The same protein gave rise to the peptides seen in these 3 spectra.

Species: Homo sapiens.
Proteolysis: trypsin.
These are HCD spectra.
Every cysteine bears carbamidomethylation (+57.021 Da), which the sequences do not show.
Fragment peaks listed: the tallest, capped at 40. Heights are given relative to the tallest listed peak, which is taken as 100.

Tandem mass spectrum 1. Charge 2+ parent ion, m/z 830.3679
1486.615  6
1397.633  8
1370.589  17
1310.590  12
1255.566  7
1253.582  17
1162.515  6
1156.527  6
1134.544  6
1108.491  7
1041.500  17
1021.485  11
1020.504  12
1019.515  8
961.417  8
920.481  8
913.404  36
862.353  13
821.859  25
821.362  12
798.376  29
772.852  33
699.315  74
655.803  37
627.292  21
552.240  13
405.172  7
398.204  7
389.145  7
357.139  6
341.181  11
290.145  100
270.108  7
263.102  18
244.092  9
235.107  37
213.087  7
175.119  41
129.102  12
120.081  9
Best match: N(+0.98)FSGPDKDVFFDDR, high
Annotation:
1486.615  6 "unassigned"
1397.633  8 "y12"
1370.589  17 "b12"
1310.590  12 "y11"
1255.566  7 "b11"
1253.582  17 "y10"
1162.515  6 "unassigned"
1156.527  6 "y9"
1134.544  6 "unassigned"
1108.491  7 "b10"
1041.500  17 "y8"
1021.485  11 "unassigned"
1020.504  12 "unassigned"
1019.515  8 "unassigned"
961.417  8 "b9"
920.481  8 "unassigned"
913.404  36 "y7"
862.353  13 "b8"
821.859  25 "precursor-NH3²⁺"
821.362  12 "precursor-H2O²⁺"
798.376  29 "y6"
772.852  33 "y13²⁺"
699.315  74 "y5"
655.803  37 "y11²⁺"
627.292  21 "y10²⁺"
552.240  13 "y4"
405.172  7 "y3"
398.204  7 "internal-GPDK"
389.145  7 "b4-H2O"
357.139  6 "internal-SGPD"
341.181  11 "internal-PDK"
290.145  100 "y2"
270.108  7 "internal-GPD"
263.102  18 "b2"
244.092  9 "unassigned"
235.107  37 "a2"
213.087  7 "internal-PD"
175.119  41 "y1"
129.102  12 "unassigned"
120.081  9 "imm F"

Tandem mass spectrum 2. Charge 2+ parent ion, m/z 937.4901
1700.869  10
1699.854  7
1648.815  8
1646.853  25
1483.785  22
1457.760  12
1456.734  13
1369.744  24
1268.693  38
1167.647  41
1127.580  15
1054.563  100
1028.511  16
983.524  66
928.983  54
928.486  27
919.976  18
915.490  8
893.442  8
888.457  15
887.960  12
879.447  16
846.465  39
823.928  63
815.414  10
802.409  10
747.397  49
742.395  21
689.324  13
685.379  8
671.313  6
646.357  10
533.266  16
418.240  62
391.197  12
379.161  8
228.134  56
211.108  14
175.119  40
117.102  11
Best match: VQYNTTIAHVTLDKDR, high
Annotation:
1700.869  10 "b15+i"
1699.854  7 "b15"
1648.815  8 "unassigned"
1646.853  25 "y14"
1483.785  22 "y13"
1457.760  12 "unassigned"
1456.734  13 "b13"
1369.744  24 "y12"
1268.693  38 "y11"
1167.647  41 "y10"
1127.580  15 "b10"
1054.563  100 "y9"
1028.511  16 "b9"
983.524  66 "y8"
928.983  54 "precursor-NH3²⁺"
928.486  27 "precursor-H2O²⁺"
919.976  18 "unassigned"
915.490  8 "unassigned"
893.442  8 "unassigned"
888.457  15 "y15²⁺+i"
887.960  12 "y15²⁺"
879.447  16 "y15-NH3²⁺"
846.465  39 "y7"
823.928  63 "y14²⁺"
815.414  10 "y14-NH3²⁺"
802.409  10 "b7-H2O"
747.397  49 "y6"
742.395  21 "y13²⁺"
689.324  13 "b6-H2O"
685.379  8 "y12²⁺"
671.313  6 "unassigned"
646.357  10 "y5"
533.266  16 "y4"
418.240  62 "y3"
391.197  12 "b3"
379.161  8 "internal-YNT"
228.134  56 "b2"
211.108  14 "b2-NH3"
175.119  40 "y1"
117.102  11 "unassigned"

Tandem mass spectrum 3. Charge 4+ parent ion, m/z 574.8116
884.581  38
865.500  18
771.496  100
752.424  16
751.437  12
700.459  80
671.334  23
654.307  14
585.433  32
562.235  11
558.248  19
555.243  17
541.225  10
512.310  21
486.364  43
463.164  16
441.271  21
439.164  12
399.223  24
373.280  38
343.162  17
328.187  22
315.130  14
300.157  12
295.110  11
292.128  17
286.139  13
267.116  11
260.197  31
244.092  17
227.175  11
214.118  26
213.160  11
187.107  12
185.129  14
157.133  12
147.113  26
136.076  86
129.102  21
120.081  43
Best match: VNEASGLYQM(+15.99)FGVLADVILLK, high
Annotation:
884.581  38 "y8"
865.500  18 "unassigned"
771.496  100 "y7"
752.424  16 "unassigned"
751.437  12 "unassigned"
700.459  80 "y6"
671.334  23 "b7"
654.307  14 "b7-NH3"
585.433  32 "y5"
562.235  11 "unassigned"
558.248  19 "b6"
555.243  17 "unassigned"
541.225  10 "b6-NH3"
512.310  21 "unassigned"
486.364  43 "y4"
463.164  16 "unassigned"
441.271  21 "internal-DVIL"
439.164  12 "internal-YQM(+15.99)"
399.223  24 "internal-VLAD"
373.280  38 "y3"
343.162  17 "b3"
328.187  22 "internal-DVI"
315.130  14 "internal-NEA"
300.157  12 "internal-LAD"
295.110  11 "internal-M(+15.99)F"
292.128  17 "internal-YQ"
286.139  13 "internal-ADV"
267.116  11 "internal-M(+15.99)F-CO"
260.197  31 "y2"
244.092  17 "internal-NE"
227.175  11 "internal-IL"
214.118  26 "b2"
213.160  11 "internal-VL"
187.107  12 "unassigned"
185.129  14 "internal-LA"
157.133  12 "internal-LA-CO"
147.113  26 "y1"
136.076  86 "imm Y"
129.102  21 "y1-H2O"
120.081  43 "imm F"

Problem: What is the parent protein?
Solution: FAD-dependent oxidoreductase domain-containing protein 2 (FOXRED2, Q8IWF2).

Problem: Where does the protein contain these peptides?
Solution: VQYNTTIAHVTLDKDR (140-155), VNEASGLYQMFGVLADVILLK (440-460), NFSGPDKDVFFDDR (502-515).

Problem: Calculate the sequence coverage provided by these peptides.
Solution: 51 of 684 amino acid residues (7%).